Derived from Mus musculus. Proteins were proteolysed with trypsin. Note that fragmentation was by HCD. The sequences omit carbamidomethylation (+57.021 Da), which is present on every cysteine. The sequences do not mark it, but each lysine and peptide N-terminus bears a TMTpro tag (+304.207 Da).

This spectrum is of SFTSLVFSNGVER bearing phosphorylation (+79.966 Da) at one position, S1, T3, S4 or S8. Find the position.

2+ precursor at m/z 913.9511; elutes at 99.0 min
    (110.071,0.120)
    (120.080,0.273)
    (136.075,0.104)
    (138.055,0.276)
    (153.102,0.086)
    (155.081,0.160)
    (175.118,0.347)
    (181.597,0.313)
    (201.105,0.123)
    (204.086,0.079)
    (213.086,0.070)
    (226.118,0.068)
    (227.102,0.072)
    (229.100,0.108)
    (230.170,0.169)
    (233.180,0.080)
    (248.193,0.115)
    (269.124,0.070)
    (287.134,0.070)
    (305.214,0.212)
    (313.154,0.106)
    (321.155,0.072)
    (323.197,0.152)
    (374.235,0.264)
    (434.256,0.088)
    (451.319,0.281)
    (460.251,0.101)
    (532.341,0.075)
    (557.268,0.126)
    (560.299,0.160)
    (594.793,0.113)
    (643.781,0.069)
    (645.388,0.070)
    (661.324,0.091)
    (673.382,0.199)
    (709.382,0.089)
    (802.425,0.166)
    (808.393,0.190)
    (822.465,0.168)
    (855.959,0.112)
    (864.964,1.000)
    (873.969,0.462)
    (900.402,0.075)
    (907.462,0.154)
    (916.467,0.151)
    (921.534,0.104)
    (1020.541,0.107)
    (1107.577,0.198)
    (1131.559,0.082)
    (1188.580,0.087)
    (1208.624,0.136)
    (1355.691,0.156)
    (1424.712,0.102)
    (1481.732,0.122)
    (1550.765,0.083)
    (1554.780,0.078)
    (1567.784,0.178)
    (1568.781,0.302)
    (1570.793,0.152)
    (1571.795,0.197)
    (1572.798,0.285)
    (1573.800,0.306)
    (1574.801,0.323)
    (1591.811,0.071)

S1 is the modified position, so the peptide reads S[+79.9663]FTSLVFSNGVER. A fit to y11 at 1208.624 and y12 at 1355.691 is obtained with S1 and not with T3. Take y10 at 1107.577, y11 at 1208.624 and y12 at 1355.691: this evidence fits S1 and not S4. The ions y7 at 808.393, y10 at 1107.577 and y12 at 1355.691 fit S1 and not S8.

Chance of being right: 0.99
Explained peaks: [(120.080, "immonium F"), (175.118, "y1"), (287.134, "y2-NH3"), (305.214, "tag ion"), (460.251, "y4"), (557.268, "y5-NH3"), (661.324, "y6"), (709.382, "b4-H3PO4"), (808.393, "y7"), (822.465, "b5-H3PO4"), (864.964, "prec-H3PO4^2"), (907.462, "y8"), (921.534, "b6-H3PO4"), (1020.541, "y9"), (1107.577, "y10"), (1208.624, "y11"), (1355.691, "y12")]